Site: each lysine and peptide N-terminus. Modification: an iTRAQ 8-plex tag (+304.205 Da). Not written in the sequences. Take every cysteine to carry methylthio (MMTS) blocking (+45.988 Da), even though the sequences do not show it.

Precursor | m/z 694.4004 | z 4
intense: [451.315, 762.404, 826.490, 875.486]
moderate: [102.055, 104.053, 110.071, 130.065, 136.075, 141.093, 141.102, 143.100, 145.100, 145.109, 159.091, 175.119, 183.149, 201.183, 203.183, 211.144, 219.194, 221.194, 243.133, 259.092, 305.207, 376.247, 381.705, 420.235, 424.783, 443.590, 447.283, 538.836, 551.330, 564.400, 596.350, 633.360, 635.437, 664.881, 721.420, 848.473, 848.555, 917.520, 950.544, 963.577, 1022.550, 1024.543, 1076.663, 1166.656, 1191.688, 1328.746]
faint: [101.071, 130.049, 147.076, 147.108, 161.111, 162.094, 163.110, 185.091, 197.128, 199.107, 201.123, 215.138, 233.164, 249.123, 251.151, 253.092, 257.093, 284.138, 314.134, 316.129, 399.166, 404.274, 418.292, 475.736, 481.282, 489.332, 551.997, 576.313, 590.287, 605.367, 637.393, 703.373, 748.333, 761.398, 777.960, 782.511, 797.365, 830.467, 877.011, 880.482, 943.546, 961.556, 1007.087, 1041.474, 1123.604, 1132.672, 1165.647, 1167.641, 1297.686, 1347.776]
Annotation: b_4 762.40; y_1 451.32; b_5 875.49; y_12++ 826.49; immonium W 159.09; y_9++ 664.88; b_1 376.25; b_2 447.28; b_3 633.36; immonium H 110.07; int PL 211.14; y_5 848.56; int PL-CO 183.15; y_5++ 424.78; y_2 564.40; b_6 1022.55; immonium E 102.06; y_12+++ 551.33; y_10++ 721.42; y_9+++ 443.59; y_7 1076.66; y_6 963.58; y_8 1191.69; y_7++ 538.84; int EI 243.13; y_8++ 596.35; y_9 1328.75; y_14++ 950.54; int EI-CO 215.14; int HD 253.09; a_3 605.37; int TP 199.11; int LH 251.15; y_11++ 777.96; int PLLHD 576.31; int WE 316.13; y_13++ 877.01; y_15++ 1007.09; int FT 249.12; b_7 1123.60; y_10+++ 481.28
Top hit: AAWEIFTPLLHDIDAGRLK [99%]
Modifications: only the fixed ones
Calculated monoisotopic mass: 2773.5740 Da
Precursor mass error: -0.6 ppm
Share of listed intensity explained: 58%
Bond coverage: 16 of 18
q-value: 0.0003

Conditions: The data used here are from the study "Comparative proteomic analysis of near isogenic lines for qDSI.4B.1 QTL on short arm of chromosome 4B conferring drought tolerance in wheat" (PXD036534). Source species: Triticum aestivum. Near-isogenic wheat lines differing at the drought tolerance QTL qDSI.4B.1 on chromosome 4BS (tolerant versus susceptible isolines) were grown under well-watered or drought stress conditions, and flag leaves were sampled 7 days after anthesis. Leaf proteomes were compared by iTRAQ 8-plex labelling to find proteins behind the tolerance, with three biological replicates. Recorded for this sample: strain: near-isogenic line pair qDSI.4B.1-8; material: flag leaf; time: 7 days after anthesis; fraction: 8. Protein digestion was performed with trypsin. Mass spectrometer: Q Exactive HF.